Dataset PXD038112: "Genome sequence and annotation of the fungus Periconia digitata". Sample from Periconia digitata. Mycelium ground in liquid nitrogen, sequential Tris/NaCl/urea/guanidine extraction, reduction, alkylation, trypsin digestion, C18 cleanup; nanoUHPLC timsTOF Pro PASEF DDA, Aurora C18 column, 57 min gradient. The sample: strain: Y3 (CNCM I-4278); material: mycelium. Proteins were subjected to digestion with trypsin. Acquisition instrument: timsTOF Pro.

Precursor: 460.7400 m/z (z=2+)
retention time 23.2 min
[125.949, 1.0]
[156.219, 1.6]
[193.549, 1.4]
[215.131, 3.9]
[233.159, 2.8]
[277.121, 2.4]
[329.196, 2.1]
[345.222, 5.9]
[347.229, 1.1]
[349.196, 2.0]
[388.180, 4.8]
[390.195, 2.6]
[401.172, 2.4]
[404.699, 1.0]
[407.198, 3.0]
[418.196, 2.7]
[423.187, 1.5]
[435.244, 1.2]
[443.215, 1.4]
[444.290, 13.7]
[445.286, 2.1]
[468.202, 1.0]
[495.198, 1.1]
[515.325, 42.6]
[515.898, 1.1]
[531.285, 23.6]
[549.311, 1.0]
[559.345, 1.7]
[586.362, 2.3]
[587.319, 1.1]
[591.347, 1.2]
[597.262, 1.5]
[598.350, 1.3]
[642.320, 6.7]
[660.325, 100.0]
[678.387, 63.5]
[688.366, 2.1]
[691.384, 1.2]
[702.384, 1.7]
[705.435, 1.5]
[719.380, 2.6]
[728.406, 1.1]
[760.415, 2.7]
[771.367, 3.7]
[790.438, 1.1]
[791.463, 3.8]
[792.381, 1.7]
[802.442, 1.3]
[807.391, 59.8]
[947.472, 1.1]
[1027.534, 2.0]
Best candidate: LFELQDR
Posterior probability: 0.80
Competing matches: something unlisted [0.20]
Precursor neutral mass: 919.465 Da
Fragment annotation:
b3	390.195
y3-NH3	401.172
y4	531.285
y5-H2O	642.320
y5	660.325
y6	807.391